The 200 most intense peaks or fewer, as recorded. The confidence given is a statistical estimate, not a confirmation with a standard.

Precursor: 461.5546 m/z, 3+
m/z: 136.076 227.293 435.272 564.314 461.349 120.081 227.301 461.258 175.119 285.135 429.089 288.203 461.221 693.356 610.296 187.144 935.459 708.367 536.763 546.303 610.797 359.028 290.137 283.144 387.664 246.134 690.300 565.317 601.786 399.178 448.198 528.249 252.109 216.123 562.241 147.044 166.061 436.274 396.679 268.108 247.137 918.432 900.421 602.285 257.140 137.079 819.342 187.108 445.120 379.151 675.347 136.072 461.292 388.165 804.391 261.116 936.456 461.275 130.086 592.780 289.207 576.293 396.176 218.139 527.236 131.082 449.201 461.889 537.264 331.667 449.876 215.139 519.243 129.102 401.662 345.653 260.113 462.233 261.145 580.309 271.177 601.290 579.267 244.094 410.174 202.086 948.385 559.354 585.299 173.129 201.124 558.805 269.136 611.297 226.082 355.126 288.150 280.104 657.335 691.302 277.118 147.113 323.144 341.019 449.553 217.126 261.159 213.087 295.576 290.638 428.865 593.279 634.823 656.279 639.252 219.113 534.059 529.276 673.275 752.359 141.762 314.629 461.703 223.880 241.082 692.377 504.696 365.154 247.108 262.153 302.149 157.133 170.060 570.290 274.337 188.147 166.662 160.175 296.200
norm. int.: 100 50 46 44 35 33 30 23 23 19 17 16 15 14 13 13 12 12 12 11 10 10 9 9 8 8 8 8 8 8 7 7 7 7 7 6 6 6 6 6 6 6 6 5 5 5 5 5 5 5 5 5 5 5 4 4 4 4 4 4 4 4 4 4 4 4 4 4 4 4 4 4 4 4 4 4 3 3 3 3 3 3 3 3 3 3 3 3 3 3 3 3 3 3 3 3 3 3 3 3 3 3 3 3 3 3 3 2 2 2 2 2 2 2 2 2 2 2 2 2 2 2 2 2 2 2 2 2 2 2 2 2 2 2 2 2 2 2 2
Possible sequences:
#1 YFHNQEEFLR - 0.99
Elemental formula: C64H87N17O18
Calculated monoisotopic mass: 1381.6415 Da
Error: +0.3 ppm
Explained intensity: 52%
Taxon: Homo sapiens
Observed mass: 1381.642 Da
Residues whose order the peaks leave open: none
Annotation:
120.081	immonium F
136.076	immonium Y
137.079	immonium Y isotope
175.119	y1
218.139	y3++
252.109	int. HN
257.140	int. FH-CO
261.159	int. FL
271.177	y2-NH3
277.118	int. EF
283.144	a2
285.135	int. FH
288.203	y2
289.207	y2 isotope
345.653	b5++
399.178	int. FHN
401.662	b6-NH3++
410.174	b6++
435.272	y3
436.274	y3 isotope
448.198	b3
449.201	b3 isotope
519.243	int. EEFL
527.236	int. FHNQ
528.249	y8-NH3++
536.763	y8++
537.264	y8++ isotope
546.303	y4-H2O
562.241	b4
564.314	y4
565.317	y4 isotope
601.290	y9-H2O++
601.786	y9-NH3++
602.285	y9-NH3++ isotope
610.296	y9++
610.797	y9++ isotope
611.297	y9++ 2nd isotope
673.275	b5-NH3
675.347	y5-H2O
690.300	b5
691.302	b5 isotope
693.356	y5
804.391	y6-NH3
819.342	b6
918.432	y7-NH3
935.459	y7
936.456	y7 isotope
948.385	b7

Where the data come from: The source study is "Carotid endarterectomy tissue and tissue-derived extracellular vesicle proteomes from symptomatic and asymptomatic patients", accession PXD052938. Sample organism: Homo sapiens. Enzymatic digestion was performed using trypsin. Fragmentation: HCD; instrument: Orbitrap Exploris 480.